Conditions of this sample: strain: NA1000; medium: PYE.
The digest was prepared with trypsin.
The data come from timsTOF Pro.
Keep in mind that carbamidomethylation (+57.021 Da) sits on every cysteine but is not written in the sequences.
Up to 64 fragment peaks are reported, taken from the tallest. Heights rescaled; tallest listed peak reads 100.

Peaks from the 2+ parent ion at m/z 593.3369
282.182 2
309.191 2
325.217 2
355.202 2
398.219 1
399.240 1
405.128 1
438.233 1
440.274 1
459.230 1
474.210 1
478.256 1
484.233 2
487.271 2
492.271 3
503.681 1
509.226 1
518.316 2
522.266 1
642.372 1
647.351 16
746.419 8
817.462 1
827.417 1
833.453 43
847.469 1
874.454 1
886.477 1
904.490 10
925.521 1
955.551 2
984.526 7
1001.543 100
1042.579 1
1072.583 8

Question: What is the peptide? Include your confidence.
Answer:
- LAPASVEMVLR, 0.99

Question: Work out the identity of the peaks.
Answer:
518.316: y4
647.351: y5
746.419: y6
833.453: y7
904.490: y8
1001.543: y9
1072.583: y10
282.182: b3
886.477: y8-H2O
984.526: y9-NH3
492.271: y9-H2O^2
459.230: internal VEMV